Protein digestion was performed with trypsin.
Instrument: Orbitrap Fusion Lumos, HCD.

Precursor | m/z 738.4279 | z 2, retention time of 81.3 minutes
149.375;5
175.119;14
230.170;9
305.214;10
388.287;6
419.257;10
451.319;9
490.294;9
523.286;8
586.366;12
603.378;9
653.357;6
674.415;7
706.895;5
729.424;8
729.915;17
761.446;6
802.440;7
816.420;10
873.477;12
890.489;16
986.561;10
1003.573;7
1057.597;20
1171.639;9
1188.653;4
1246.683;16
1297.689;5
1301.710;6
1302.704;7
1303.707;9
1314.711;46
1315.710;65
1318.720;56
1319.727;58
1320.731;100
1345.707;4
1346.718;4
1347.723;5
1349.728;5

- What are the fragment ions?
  {"y1": 175.119, "y5": 586.366, "y7": 802.440, "y8": 873.477, "y9": 986.561, "y10": 1057.597, "b1": 419.257, "b2": 490.294, "b3": 603.378, "b4": 674.415, "b5": 761.446, "b6": 890.489, "b7": 1003.573, "b9": 1188.653, "prec-H2O 2+": 729.424, "prec-NH3 2+": 729.915, "tag ion": 305.214}

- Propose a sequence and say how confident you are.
  [TMTpro]-NALASEIQGLR, 0.99

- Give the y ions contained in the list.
  y1, y5, y7, y8, y9 and y10.